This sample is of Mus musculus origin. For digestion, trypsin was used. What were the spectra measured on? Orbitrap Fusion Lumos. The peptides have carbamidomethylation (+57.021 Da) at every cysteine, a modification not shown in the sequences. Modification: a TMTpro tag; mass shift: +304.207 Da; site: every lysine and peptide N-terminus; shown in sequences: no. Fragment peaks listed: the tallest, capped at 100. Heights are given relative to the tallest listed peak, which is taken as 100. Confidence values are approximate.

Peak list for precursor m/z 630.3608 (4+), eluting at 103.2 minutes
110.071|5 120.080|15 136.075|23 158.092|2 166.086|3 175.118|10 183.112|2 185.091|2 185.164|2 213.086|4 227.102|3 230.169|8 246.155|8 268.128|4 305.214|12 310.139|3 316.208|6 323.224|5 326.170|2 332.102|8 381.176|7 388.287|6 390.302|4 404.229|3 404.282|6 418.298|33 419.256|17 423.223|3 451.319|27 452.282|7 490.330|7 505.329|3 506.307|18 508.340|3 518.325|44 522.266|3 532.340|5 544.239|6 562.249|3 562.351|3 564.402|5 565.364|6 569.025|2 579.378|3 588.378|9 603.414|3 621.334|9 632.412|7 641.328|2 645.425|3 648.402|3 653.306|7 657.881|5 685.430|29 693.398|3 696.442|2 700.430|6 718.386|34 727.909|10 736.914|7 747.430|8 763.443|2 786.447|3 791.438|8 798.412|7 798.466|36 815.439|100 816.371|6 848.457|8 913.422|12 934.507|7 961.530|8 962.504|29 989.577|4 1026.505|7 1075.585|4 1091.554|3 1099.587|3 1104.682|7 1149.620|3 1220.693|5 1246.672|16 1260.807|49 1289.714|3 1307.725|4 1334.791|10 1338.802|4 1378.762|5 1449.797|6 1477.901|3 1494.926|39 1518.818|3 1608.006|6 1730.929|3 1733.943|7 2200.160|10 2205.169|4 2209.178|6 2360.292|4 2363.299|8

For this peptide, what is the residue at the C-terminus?
Lysine, K.

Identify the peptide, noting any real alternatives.
- LPPGEYVLVPSTFEPHK (confidence 99%)

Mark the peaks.
110.071 imm H; 120.080 imm F; 136.075 imm Y; 305.214 intact tag; 381.176 int PPGE; 390.302 a1; 418.298 b1; 451.319 y1; 544.239 int PPGEY; 562.249 int PSTFE; 588.378 y2; 685.430 y3; 798.466 b5; 961.530 b6; 1149.620 y7; 1246.672 y8
Likely co-fragmented peptide: NVLCGNIPPDLFAR (3+, m/z 630.68): 175.118 y1; 246.155 y2; 506.307 y4; 518.325 b2; 621.334 y5; 718.386 y6; 791.438 b4; 815.439 y7; 848.457 b5; 962.504 b6; 1075.585 b7; 1099.587 y10